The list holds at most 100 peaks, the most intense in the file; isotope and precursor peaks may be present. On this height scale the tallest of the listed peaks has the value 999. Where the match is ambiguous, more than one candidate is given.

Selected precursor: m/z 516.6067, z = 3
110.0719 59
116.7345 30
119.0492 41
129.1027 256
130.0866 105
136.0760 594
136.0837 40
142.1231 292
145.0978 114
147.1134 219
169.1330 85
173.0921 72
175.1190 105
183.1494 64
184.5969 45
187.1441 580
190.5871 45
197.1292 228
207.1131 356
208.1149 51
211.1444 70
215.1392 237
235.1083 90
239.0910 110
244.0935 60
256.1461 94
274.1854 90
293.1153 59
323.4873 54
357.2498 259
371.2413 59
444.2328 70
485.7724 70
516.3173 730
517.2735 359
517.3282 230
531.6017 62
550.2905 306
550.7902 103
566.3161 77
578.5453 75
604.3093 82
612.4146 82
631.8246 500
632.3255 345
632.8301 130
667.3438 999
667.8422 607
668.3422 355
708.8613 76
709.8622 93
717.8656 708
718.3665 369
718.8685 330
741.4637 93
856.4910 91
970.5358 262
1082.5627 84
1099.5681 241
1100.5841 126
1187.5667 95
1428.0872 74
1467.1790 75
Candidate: ITAYENDERVPLK [almost certain, 99%]
Mods: none; Molecular formula: C68H110N18O23; Theoretical neutral mass: 1546.7991 Da; Explained intensity: 74%; Backbone bonds with an ion: 10 of 12
Fragment matches: y1+ (147.11), y3+ (357.25), y5+ (612.41), y6+ (741.46), y7+ (856.49), y8+ (970.54), y8++ (485.77), y9+ (1099.57), y9++ (550.29), y10++ (631.82), y11++ (667.34), y12++ (717.87), b2+ (215.14), y1-H2O+ (129.10), y1-NH3+ (130.09), y9-NH3+ (1082.56), y12-H2O++ (708.86), b2-H2O+ (197.13), a2+ (187.14), internal TA-CO (145.10), internal TA (173.09), internal PL-CO (183.15), internal AY-CO (207.11), internal PL (211.14), internal AY (235.11), internal EN (244.09), internal YE (293.12), immonium Y (136.08), internal AY-CO isotope (208.11), y9++ isotope (550.79), y10++ isotope (632.33), y10++ 2nd isotope (632.83), y11++ isotope (667.84), y11++ 2nd isotope (668.34), y12++ isotope (718.37), y12++ 2nd isotope (718.87)

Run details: Origin (species): Homo sapiens. MS2 fragmentation method: HCD.